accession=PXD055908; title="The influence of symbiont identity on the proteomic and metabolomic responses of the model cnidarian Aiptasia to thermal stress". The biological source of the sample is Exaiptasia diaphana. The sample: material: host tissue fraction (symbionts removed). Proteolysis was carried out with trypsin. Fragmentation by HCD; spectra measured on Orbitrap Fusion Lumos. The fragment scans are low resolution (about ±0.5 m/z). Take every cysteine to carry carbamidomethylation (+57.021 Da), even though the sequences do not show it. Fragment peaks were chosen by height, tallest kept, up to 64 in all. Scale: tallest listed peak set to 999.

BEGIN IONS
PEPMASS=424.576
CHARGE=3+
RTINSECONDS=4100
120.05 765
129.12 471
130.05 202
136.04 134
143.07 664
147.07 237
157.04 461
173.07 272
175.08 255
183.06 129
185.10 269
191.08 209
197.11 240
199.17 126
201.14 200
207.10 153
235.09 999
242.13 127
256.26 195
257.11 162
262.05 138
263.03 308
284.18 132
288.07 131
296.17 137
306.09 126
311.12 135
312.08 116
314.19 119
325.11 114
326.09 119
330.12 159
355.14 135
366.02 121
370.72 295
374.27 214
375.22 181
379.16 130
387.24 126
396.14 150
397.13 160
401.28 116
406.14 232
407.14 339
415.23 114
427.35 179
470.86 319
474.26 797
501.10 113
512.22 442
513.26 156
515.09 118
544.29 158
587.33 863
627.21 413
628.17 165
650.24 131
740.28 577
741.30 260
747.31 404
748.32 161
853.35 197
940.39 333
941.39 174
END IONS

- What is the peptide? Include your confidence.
  1) LAFSILDHLSR | 0.99

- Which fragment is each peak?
    120.05 imm F
  157.04 a2 or y1-H2O
  175.08 y1
  185.10 b2
  262.05 y2
  370.72 y6 2+
  427.35 y7 2+
  470.86 y8 2+
  512.22 y4
  513.26 y4 iso1
  544.29 y9 2+
  627.21 y5
  628.17 y5 iso1
  740.28 y6
  741.30 y6 iso1
  853.35 y7
  940.39 y8
  941.39 y8 iso1

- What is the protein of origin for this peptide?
  SGTA homodimerisation domain-containing protein (A0A913X5A6), residues 7 to 17.

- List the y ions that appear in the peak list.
  y1, y2, y4, y5, y6, y7, y8 and y9.